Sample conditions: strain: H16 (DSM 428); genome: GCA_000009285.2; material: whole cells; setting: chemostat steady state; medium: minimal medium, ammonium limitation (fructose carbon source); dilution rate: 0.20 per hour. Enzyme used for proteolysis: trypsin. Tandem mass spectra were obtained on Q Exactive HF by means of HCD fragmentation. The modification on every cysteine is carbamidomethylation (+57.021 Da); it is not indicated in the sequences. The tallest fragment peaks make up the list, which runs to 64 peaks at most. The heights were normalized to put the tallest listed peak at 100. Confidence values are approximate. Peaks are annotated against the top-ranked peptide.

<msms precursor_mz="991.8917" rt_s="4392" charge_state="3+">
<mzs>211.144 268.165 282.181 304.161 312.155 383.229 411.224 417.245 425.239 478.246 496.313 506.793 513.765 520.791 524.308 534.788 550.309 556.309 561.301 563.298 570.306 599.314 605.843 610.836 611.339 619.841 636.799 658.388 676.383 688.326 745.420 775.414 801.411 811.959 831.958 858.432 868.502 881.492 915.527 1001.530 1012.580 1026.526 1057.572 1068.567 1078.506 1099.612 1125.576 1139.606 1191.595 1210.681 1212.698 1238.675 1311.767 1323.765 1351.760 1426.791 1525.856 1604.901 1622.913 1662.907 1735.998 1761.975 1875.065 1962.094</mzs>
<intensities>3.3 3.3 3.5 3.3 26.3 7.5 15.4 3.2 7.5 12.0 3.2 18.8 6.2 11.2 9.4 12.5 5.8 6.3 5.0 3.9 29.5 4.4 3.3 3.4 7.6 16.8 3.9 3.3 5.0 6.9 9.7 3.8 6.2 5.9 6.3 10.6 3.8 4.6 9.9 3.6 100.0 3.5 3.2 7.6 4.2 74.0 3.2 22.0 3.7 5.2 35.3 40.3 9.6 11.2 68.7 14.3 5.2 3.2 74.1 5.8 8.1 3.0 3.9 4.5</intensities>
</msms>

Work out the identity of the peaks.
1012.580 -> y9, 1622.913 -> y15, 1099.612 -> y10, 1351.760 -> b13, 1238.675 -> b12, 1212.698 -> y11, 570.306 -> b11 2+, 312.155 -> internal PVD, 1139.606 -> b11, 506.793 -> y9 2+, 619.841 -> b12 2+, 411.224 -> internal PVDV, 1426.791 -> y13, 534.788 -> b10 2+, 478.246 -> b9 2+, 1323.765 -> a13, 858.432 -> b8, 915.527 -> y8, 745.420 -> y6, 1311.767 -> y12, 524.308 -> internal PVDVL, 1735.998 -> y16, 1068.567 -> b10, 611.339 -> internal PVDVLS, 425.239 -> internal LPVD, 688.326 -> b6, 831.958 -> b16 2+, 801.411 -> b7, 811.959 -> y15 2+, 1662.907 -> b16, 550.309 -> y10 2+, 1210.681 -> a12, 1525.856 -> y14, 561.301 -> b11-H2O 2+, 676.383 -> b13 2+, 881.492 -> b17 2+, 1962.094 -> b19, 1875.065 -> b18, 868.502 -> y16 2+, 282.181 -> internal PLA, 610.836 -> b12-H2O 2+, 211.144 -> internal PL, 304.161 -> y2, 658.388 -> y5, 268.165 -> internal LGP, 417.245 -> y3, 1604.901 -> y15-H2O, 1761.975 -> b17

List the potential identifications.
LRESSDLGPLAVLPVDVLSPGLSQLLER
Probability: 99%

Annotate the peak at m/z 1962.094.
The signal at m/z 1962.094 is annotated b19: the first 19 residues (LRESSDLGPLAVLPVDVLS), charge 1+.

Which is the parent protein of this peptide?
Anthranilate phosphoribosyltransferase (trpD2, Q0KER4), residues 174 to 201; number of other genes with the same peptide: 1.

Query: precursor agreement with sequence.
Against the calculated m/z of 991.8922, the error is -0.5 ppm.